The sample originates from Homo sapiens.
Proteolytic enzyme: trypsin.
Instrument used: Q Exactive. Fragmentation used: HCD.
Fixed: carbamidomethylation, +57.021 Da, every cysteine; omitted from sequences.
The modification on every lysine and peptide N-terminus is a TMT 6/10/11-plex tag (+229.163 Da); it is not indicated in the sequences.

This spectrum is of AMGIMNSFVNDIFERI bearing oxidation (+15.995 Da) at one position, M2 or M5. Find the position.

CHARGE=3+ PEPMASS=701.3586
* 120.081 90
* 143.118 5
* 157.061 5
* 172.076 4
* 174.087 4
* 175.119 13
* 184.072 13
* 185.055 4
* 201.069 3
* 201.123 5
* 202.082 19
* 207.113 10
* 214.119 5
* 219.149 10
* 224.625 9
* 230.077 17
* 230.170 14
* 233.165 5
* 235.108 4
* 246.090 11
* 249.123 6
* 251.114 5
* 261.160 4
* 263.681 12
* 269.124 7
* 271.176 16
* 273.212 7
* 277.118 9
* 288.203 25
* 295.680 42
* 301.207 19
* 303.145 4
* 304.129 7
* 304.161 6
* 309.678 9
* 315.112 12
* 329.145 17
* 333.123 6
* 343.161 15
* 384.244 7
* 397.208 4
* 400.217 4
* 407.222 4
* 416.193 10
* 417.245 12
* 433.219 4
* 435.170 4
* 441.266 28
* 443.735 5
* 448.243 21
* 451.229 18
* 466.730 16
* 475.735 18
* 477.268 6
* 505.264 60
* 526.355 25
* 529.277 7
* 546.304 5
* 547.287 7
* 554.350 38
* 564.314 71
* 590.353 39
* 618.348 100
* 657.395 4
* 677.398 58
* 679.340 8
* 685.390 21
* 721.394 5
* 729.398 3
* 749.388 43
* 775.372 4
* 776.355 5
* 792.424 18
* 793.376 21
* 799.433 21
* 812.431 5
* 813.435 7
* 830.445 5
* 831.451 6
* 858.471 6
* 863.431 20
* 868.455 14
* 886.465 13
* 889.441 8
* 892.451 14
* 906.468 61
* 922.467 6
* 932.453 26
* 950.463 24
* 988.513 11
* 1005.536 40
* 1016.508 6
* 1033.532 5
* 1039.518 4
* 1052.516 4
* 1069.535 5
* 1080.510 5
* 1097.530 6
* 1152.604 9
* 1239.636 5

It is M2, and not M5, that fits b2 at 448.243, b3 at 505.264 and b4 at 618.348. The location is M2: AM[+15.9949]GIMNSFVNDIFERI.

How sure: 99%
Marked peaks: imm F = 120.081; internal NS-CO = 174.087; internal NS-H2O = 184.072; internal NS = 202.082; internal SF-CO = 207.113; internal VN = 214.119; internal ND = 230.077; intact tag = 230.170; internal IF-CO = 233.165; internal SF = 235.108; internal MN = 246.090; internal FE-CO = 249.123; internal IF = 261.160; y2-NH3 = 271.176; a1 = 273.212; internal FE = 277.118; y2 = 288.203; b1 = 301.207; internal MNS-H2O = 315.112; internal VND = 329.145; internal MNS = 333.123; internal NDI = 343.161; b2-CH4SO = 384.244; y3-NH3 = 400.217; internal GIMN = 416.193; y3 = 417.245; internal FER = 433.219; b3-CH4SO = 441.266; b2 = 448.243; a3 = 477.268; b3 = 505.264; y4-H2O = 546.304; y4-NH3 = 547.287; b4-CH4SO = 554.350; y4 = 564.314; a4 = 590.353; b4 = 618.348; y5 = 677.398; b5-CH4SO = 685.390; a5 = 721.394; b5 = 749.388; y6 = 792.424; b6-CH4SO = 799.433; b6 = 863.431; b7-CH4SO = 886.465; y7-NH3 = 889.441; y7 = 906.468; a7 = 922.467; b7-H2O = 932.453; b7 = 950.463; y8-NH3 = 988.513; y8 = 1005.536; b8-CH4SO = 1033.532; a8 = 1069.535; b8-NH3 = 1080.510; b8 = 1097.530; y9 = 1152.604; y10 = 1239.636